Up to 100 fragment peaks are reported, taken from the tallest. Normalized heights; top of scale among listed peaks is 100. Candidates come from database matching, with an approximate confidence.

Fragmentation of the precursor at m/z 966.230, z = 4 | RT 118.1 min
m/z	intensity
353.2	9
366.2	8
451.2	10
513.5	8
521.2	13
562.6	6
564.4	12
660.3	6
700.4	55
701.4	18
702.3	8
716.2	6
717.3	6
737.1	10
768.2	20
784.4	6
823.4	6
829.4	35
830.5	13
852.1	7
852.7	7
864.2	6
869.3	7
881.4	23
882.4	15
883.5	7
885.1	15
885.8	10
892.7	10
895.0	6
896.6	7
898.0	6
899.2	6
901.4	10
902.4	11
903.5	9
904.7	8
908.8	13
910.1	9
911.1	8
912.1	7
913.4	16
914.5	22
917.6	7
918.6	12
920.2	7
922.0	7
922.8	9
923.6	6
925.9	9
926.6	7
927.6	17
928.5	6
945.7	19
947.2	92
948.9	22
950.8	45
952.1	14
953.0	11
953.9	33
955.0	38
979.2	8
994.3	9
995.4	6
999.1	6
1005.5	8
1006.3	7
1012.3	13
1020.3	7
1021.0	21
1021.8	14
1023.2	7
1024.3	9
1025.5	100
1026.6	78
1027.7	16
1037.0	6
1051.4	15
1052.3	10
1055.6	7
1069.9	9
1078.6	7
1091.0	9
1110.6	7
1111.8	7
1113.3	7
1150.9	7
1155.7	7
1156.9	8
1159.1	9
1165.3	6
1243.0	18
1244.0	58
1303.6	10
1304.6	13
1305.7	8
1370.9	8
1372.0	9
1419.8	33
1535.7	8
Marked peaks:
* 700.4 = y6
* 881.4 = y7 +T[Phospho]
* 994.3 = y8 +L
* 1051.4 = y9 +G
* 1159.1 = y22²⁺
* 1243.0 = y24²⁺ +PA
* 564.4 = b3 +[TMTpro]-GAM
* 829.4 = b6 +PPA
* 926.6 = b7 +P
* 1025.5 = b8 +V
* 947.2 = b18²⁺
* 1304.6 = y12-H2O
* 784.4 = y15-H3PO4²⁺
* 1155.7 = b22-H2O²⁺
* 701.4 = y6+i
* 830.5 = b6+i
* 882.4 = y7+i
* 995.4 = y8+i
* 1026.6 = b8+i
* 1052.3 = y9+i
* 1305.7 = y12-H2O+i
Match: [TMTpro]-GAMPPAPVPPGTPAPPGPATMMPDGTLGLT[Phospho]PPTTER
Probability: 90%
Elemental formula: C161[13C]7H271N40[15N]2O53PS3 | Calculated monoisotopic mass: 3860.8877 Da | Share of listed intensity explained: 38% | Bond coverage: 11 of 35 | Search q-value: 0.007 | Protein: Non-POU domain-containing octamer-binding protein (Nono, Q99K48) | Position in protein: 401-436 | Species: Mus musculus

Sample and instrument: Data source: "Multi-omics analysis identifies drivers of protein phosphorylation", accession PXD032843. Taxon: Mus musculus. Conditions of this sample: strain: Collaborative Cross strains (mixed in multiplex); material: kidney; treatment: fasted 6 hours; extract: Fe-NTA phosphopeptide enrichment; multiplexed samples: male and female mice of 58 Collaborative Cross strains plus pooled reference. The proteins were cleaved with trypsin. The spectra were recorded with CID fragmentation. Fragment m/z values are accurate only to about 0.5.